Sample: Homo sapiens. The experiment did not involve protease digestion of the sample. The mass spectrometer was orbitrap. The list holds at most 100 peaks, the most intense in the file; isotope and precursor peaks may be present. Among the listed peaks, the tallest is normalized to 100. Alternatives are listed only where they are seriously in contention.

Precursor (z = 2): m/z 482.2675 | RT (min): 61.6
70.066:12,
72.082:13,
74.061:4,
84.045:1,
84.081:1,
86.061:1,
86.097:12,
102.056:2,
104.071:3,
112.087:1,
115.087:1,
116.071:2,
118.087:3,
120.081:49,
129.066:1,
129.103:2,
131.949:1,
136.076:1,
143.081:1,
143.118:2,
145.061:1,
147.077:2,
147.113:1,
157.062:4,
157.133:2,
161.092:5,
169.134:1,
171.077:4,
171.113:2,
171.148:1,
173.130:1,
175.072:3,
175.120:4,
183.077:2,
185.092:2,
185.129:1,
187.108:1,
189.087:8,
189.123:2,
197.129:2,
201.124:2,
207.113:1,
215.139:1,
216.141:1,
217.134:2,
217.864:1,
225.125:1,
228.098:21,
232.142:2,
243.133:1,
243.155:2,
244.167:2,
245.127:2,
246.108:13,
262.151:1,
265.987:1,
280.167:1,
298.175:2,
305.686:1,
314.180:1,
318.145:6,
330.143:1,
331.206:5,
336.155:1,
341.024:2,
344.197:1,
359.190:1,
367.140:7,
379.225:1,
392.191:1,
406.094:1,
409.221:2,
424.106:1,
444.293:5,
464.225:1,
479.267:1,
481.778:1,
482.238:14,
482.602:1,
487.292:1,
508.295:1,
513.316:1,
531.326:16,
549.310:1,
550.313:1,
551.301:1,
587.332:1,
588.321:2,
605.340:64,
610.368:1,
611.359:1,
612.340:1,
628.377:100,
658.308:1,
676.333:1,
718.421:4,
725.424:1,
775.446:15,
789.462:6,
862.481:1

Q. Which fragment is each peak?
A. 175.12 = y1+, 262.15 = y2+, 409.22 = y3+, 508.30 = y4+, 605.34 = y5+, 718.42 = y6+, 789.46 = y7+, 175.07 = b2+, 246.11 = b3+, 359.19 = b4+, 245.13 = y2-NH3+, 392.19 = y3-NH3+, 587.33 = y5-H2O+, 588.32 = y5-NH3+, 157.06 = b2-H2O+, 228.10 = b3-H2O+, 147.08 = a2+, 157.13 = internal AL-CO, 169.13 = internal PV-CO, 185.13 = internal AL, 197.13 = internal PV, 344.20 = internal PVF, 70.07 = immonium P, 72.08 = immonium V, 86.10 = immonium L/I, 112.09 = immonium R-NH3, 120.08 = immonium F

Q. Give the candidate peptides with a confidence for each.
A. SSALPVFSR (confidence 98%)

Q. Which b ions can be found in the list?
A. b2, b3 and b4.

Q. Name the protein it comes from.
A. Protein LMBR1L (LMBR1L, Q6UX01), residues 403 to 411.